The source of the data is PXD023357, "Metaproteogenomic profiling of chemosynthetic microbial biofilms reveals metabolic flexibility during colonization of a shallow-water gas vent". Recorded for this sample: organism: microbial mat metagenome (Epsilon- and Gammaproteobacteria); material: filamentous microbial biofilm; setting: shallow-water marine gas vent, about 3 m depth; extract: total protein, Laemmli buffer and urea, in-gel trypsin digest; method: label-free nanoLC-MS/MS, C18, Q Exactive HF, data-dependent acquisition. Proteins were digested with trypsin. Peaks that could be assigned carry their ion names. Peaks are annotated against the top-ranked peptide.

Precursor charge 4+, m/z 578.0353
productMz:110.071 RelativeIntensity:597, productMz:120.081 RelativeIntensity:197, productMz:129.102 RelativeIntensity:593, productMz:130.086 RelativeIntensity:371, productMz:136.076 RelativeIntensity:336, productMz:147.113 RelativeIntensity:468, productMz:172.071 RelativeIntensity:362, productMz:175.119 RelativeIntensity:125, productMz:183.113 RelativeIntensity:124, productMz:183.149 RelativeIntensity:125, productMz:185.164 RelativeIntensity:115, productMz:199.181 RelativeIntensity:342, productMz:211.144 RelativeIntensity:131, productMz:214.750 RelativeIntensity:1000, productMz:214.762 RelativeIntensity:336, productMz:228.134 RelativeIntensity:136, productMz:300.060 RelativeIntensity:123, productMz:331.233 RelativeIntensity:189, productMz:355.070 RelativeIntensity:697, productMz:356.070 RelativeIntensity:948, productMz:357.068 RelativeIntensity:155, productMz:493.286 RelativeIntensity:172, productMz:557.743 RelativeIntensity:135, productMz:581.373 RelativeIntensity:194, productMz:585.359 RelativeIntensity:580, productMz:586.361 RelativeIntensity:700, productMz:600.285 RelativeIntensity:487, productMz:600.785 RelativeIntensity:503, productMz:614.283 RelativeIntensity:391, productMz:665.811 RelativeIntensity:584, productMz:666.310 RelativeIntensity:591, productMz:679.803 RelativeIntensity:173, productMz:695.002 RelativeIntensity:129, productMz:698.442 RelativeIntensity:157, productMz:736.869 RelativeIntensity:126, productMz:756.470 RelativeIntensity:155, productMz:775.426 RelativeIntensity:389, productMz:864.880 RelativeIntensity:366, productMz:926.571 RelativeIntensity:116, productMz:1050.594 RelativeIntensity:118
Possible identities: no reliable match
Observed mass: 2308.112 Da